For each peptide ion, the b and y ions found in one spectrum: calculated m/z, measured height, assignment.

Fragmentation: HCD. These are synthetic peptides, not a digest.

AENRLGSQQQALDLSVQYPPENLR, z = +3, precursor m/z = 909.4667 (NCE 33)
175.119 5 y1
201.087 3 b2
288.203 2 y2
314.674 3 y5^2
363.201 24 y6^2
402.246 8 y3
428.717 1 b8^2
471.231 7 b4
492.746 6 b9^2
531.289 2 y4
556.776 13 b10^2
584.315 8 b5
592.294 19 b11^2
628.341 20 y5
641.337 6 b6
648.836 3 b12^2
706.350 11 b13^2
725.394 100 y6
728.369 5 b7
762.892 2 b14^2
806.408 1 b15^2
856.427 10 b8
888.457 37 y7
984.486 10 b9
1001.503 2 b18^2
1016.516 27 y8
1112.544 8 b10
1115.584 12 y9
1183.581 8 b11
1202.616 15 y10
1296.666 5 b12
1315.700 5 y11
1411.692 10 b13
1430.727 6 y12
1524.776 2 b14
1543.812 1 y13
1611.808 1 b15
1614.849 1 y14
1710.877 1 b16
1838.936 1 b17

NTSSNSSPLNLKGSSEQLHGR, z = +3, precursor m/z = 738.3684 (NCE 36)
175.119 15 y1
216.098 50 b2
232.140 16 y2
369.199 18 y3
370.196 3 y6^2
482.283 8 y4
549.786 10 y10^2
610.342 16 y5
663.350 12 y12^2
719.892 4 y13^2
768.418 41 y14^2
811.934 15 y15^2
826.417 12 y7
855.450 15 y16^2
912.472 5 y17^2
913.449 22 y8
955.988 9 y18^2
970.470 100 y9
991.482 4 b19^2
999.504 13 y19^2
1098.565 52 y10
1211.649 16 y11
1325.692 14 y12
1438.776 7 y13
1535.829 10 y14

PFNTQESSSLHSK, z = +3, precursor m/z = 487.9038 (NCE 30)
147.113 6 y1
186.106 2 y3^2
234.145 24 y2
242.648 3 y4^2
245.128 27 b2
286.164 6 y5^2
329.680 15 y6^2
359.171 46 b3
371.204 42 y3
373.196 21 y7^2
437.717 1 y8^2
460.219 32 b4
552.270 8 y10^2
571.320 48 y5
588.278 37 b5
609.291 11 y11^2
614.783 4 b11^2
658.352 85 y6
682.826 12 y12^2
717.320 18 b6
745.384 100 y7
804.352 2 b7
874.427 49 y8
1002.485 5 y9
1103.533 5 y10

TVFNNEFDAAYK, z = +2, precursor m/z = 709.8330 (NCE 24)
147.113 8 y1
201.123 62 b2
310.176 15 y2
348.192 9 b3
381.213 9 y3
452.250 10 y4
462.235 4 b4
479.219 2 y8^2
536.241 3 y9^2
567.277 10 y5
576.278 3 b5
609.775 97 y10^2
659.309 5 y11^2
705.320 3 b6
714.346 28 y6
843.388 17 y7
852.389 1 b7
957.431 32 y8
967.416 1 b8
1038.453 1 b9
1071.474 40 y9
1109.490 2 b10
1218.543 100 y10
1272.553 1 b11
1317.611 1 y11

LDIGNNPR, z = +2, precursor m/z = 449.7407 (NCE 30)
175.119 7 y1
229.118 31 b2
272.172 13 y2
335.685 12 y6^2
386.215 4 y3
500.258 13 y4
557.279 100 y5
670.363 73 y6
785.390 48 y7